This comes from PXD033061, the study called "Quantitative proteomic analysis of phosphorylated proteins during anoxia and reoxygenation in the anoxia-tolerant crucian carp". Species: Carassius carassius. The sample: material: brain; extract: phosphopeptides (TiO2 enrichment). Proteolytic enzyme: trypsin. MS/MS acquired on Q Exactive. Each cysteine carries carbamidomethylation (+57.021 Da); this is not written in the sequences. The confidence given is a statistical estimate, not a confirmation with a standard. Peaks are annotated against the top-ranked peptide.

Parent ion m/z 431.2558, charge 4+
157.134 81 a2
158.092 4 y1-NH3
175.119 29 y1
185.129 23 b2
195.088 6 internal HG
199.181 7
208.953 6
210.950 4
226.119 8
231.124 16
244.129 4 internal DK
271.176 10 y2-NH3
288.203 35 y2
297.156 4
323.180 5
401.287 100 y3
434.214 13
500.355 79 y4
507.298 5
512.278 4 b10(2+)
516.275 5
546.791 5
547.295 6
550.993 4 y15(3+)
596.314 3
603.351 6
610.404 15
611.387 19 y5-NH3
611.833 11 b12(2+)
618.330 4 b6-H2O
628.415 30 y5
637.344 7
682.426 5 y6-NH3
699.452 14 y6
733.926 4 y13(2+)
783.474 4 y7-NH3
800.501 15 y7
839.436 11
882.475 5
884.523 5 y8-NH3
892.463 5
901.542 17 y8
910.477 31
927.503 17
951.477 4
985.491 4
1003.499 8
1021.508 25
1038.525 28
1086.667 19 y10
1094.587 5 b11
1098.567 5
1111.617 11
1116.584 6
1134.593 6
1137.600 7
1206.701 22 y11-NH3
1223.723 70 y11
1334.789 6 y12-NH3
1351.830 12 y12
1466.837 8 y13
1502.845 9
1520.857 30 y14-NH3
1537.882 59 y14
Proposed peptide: AIADKHGKTTAQVLIR
Conf.: secure
Mods: none | Elemental formula: C75H132N24O22 | Calculated monoisotopic mass: 1720.9948 Da | Matched intensity: 71% | Bond coverage: 14 of 15